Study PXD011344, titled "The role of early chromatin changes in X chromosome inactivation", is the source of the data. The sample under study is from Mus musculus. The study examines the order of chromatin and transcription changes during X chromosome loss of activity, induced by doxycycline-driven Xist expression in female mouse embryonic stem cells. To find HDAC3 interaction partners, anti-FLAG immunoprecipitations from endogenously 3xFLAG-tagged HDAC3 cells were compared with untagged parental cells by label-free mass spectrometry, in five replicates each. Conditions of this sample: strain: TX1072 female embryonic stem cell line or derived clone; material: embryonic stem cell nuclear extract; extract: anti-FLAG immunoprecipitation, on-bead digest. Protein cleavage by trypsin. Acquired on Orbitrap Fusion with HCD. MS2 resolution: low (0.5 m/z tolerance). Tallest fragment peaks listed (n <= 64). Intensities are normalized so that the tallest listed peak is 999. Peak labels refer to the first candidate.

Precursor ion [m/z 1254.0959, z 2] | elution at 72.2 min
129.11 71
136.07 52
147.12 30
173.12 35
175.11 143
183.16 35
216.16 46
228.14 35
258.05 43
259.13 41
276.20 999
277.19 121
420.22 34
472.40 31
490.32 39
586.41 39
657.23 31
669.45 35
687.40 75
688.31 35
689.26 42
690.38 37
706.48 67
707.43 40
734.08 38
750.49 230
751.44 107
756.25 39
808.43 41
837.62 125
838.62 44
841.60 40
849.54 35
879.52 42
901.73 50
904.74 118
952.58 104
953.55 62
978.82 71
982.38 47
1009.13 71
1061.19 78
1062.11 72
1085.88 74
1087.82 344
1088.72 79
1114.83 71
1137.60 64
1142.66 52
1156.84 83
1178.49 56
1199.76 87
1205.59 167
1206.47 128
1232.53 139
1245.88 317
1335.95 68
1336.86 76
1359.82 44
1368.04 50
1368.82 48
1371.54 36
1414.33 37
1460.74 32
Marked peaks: imm Y = 136.07; y1 = 175.11; y2 = 276.20; a4 = 420.22; y4-H2O = 472.40; y4 = 490.32; y5-NH3 = 586.41; b7-H2O = 687.40; y6 = 750.49; y6 M+1 = 751.44; y14++ = 837.62; y8 = 952.58; y8 M+1 = 953.55; y11 = 1359.82; y12 = 1460.74
Proposed peptide: VYGQGLSEGRTFEMSDFIVDTR (0.90)
Molecular formula: C109H167N29O37S; Monoisotopic mass: 2506.1798 Da; Cleavages seen: 8 of 21; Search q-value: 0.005; Protein match: Filamin-B (Flnb, Q80X90); Position in protein: 2007-2028; Observed mass: 2506.177 Da; Residues whose order the peaks leave open: V1-E8, G9-R10, F12-M14, S15-D16, F17-I18, V19-D20